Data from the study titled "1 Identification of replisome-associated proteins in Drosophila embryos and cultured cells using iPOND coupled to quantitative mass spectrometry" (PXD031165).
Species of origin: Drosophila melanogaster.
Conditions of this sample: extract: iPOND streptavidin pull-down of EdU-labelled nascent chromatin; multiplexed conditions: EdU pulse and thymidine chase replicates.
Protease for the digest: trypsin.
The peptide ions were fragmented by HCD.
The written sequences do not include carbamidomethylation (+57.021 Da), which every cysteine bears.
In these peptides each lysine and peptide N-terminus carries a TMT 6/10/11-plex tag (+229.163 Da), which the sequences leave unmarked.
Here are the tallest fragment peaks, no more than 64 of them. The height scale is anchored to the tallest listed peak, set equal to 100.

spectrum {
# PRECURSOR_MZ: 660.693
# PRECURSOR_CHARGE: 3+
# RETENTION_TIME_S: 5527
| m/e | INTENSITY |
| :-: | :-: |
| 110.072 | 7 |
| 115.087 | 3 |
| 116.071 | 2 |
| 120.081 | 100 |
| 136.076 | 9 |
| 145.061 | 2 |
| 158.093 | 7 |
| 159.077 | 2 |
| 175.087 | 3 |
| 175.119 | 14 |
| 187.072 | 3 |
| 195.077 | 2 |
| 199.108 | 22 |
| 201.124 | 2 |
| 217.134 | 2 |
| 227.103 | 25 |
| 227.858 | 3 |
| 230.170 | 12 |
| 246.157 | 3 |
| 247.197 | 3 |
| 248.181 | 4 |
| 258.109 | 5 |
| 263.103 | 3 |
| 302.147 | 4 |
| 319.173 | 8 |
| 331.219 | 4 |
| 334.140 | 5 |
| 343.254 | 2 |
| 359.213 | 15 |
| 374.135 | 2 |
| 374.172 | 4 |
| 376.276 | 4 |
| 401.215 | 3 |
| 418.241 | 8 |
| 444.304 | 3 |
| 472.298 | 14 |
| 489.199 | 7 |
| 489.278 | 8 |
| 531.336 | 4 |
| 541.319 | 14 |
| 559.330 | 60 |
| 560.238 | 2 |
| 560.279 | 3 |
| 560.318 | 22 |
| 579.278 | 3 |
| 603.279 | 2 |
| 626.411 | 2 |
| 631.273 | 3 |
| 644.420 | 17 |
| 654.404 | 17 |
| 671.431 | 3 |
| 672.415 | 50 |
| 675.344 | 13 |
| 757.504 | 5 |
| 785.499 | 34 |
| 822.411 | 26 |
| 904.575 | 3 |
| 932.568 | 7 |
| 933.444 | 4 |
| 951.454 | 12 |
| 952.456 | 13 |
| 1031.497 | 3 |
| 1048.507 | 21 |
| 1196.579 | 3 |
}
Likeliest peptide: EISILFPEFDAAVGSR
Conf.: secure
Cleavages seen: 14 of 15
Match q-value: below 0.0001
Peak labels:
immonium F 120.081
internal GS 145.061
y1-NH3 158.093
internal DA-CO 159.077
y1 175.119
internal DA 187.072
internal PE-CO 199.108
internal IS 201.124
internal PE 227.103
whole tag 230.170
internal DAA 258.109
internal FD 263.103
y3-NH3 302.147
y3 319.173
a1 331.219
internal FDA 334.140
b1 359.213
internal FPE 374.172
y4-NH3 401.215
y4 418.241
a2 444.304
b2 472.298
internal PEFD 489.199
y5 489.278
a3 531.336
b3-H2O 541.319
b3 559.330
internal PEFDA 560.238
y6 560.318
internal PEFDAA 631.273
a4 644.420
b4-H2O 654.404
b4 672.415
y7 675.344
a5 757.504
b5 785.499
y8 822.411
a6 904.575
b6 932.568
y9-H2O 933.444
y9 951.454
y9 iso1 952.456
y10 1048.507